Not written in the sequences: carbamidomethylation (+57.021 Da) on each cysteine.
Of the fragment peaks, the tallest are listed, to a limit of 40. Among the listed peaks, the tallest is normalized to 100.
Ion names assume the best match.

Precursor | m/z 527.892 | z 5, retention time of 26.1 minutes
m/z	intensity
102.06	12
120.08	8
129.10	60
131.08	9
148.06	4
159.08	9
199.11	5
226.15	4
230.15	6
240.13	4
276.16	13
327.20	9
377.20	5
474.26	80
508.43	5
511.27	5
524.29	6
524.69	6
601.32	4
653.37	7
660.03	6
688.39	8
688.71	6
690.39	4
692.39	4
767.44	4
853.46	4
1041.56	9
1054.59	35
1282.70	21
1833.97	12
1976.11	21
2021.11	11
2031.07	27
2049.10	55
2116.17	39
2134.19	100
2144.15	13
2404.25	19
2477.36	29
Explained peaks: 102.06 [imm E]; 120.08 [imm F]; 131.08 [a2]; 148.06 [y1]; 159.08 [b2]; 199.11 [PT internal]; 230.15 [KT internal]; 276.16 [y2]; 327.20 [PTK internal]; 377.20 [y3]; 474.26 [y4]; 524.29 [prec-H2O^5+]; 688.39 [y6]; 853.46 [b15^2+]; 1041.56 [y9-H2O]; 1282.70 [y22^2+]; 2021.11 [a18]; 2031.07 [b18-H2O]; 2049.10 [b18]; 2144.15 [b19-H2O]; 2477.36 [y21]
Best candidate: ASFDKAKLKKTETQEKNTLPTKE (prob. 90%)
Intensity explained: 50%
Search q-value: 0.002
Taxon: Homo sapiens
Order taken from the database: F3-E15, K16-N17

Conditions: Sample species: Homo sapiens. Experimental condition: material: jejunum biopsy tissue; extract: peptides, guanidine HCl homogenate, acetonitrile precipitation, HLB solid phase extraction, reduced and alkylated. Was there a digestion step? No, the peptides were measured without protease treatment. Spectrometer: Q Exactive.